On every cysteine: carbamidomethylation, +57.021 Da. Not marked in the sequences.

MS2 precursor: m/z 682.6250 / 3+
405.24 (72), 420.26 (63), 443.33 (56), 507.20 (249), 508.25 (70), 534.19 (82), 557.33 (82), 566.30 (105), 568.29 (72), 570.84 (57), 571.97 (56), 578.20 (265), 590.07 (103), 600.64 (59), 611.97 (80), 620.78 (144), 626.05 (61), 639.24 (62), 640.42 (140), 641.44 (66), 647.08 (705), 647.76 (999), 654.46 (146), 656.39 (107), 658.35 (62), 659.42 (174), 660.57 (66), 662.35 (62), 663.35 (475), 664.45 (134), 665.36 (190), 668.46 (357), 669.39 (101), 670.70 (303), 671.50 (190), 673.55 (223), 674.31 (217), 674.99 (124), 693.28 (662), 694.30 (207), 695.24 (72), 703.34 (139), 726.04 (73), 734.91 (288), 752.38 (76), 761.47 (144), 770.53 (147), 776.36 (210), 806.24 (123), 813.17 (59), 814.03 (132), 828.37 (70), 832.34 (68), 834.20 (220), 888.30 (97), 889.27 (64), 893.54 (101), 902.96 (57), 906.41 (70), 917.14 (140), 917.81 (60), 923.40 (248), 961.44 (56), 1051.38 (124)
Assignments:
ion	m/z
y3	420.26
y4	507.20
y5	578.20
y6	693.28
y7	806.24
y10++	570.84
b7	906.41
b10++	620.78
b12++	734.91
b13++	770.53
b14++	814.03
b7-H2O	888.30
b11-H2O++	668.46
b13-H2O++	761.47
y8 or y15-H2O++	893.54
y4 13C	508.25
y6 13C	694.30
b7-H2O 13C	889.27
Sequence: ELYEHAYSCSLDASNMR
Confidence: 90%
Other contenders: none in contention
Modified residues: only the fixed ones | Elemental formula: C85H128N24O31S2 | Theoretical neutral mass: 2044.8619 Da | Intensity explained: 31% | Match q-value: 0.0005 | Residues whose order the peaks leave open: E1-Y7, S8-S10, N15-R17

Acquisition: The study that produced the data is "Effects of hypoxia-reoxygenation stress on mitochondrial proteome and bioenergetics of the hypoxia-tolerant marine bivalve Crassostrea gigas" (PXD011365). This sample is of Magallana gigas origin. Sample details: material: gill mitochondria; extract: phosphoprotein-enriched mitochondrial proteins. Digested with trypsin. Fragment masses are of low resolution, good to about 0.5 m/z.